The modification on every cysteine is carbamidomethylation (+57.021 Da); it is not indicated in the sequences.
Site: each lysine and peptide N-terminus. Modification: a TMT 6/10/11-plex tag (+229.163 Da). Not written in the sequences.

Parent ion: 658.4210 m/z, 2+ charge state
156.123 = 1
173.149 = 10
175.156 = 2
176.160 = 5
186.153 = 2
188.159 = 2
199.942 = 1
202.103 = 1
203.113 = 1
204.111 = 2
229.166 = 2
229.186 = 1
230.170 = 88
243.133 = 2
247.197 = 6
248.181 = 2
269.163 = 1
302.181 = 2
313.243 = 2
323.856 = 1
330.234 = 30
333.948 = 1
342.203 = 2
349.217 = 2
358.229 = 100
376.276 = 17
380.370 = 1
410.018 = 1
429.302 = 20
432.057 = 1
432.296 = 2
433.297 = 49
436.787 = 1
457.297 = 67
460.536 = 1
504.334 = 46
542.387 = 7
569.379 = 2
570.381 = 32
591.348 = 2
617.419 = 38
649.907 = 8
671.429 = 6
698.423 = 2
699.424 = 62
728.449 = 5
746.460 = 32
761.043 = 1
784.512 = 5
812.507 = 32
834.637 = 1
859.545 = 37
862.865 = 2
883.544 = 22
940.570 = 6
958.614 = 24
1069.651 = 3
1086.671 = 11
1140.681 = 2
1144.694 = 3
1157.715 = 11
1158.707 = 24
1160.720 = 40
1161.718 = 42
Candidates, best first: {"QVIELAGK": 0.99}
Modified residues: only the fixed ones; Formula: C54[13C]8H108N12[15N]2O16; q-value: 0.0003; Taxon: Homo sapiens; Observed mass: 1314.827 Da; Residues whose order the peaks leave open: none
Labelled peaks:
358.229 → b(1)
230.170 → tag ion
457.297 → b(2)
699.424 → b(4)
433.297 → y(2)
504.334 → y(3)
617.419 → y(4)
859.545 → y(6)
746.460 → y(5)
812.507 → b(5)
570.381 → b(3)
330.234 → a(1)
958.614 → y(7)
883.544 → b(6)
429.302 → a(2)
376.276 → y(1)
649.907 → prec-NH3(2+)
542.387 → a(3)
671.429 → a(4)
940.570 → b(7)
784.512 → a(5)
728.449 → y(5)-H2O
342.203 → int VIE
243.133 → int IE

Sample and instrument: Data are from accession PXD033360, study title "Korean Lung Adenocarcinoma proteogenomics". Source organism: Homo sapiens. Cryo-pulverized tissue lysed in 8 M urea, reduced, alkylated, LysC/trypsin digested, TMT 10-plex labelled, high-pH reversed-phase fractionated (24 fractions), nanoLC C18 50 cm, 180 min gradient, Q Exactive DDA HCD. The sample: material: lung tissue; clinical group: never-smoker lung adenocarcinoma without EGFR or ALK alteration; extract: tryptic peptides, high-pH reversed-phase fraction, global proteome; fraction: 8. Peptides were generated by digestion with trypsin. For these measurements the instrument was Q Exactive and fragmentation was done by HCD.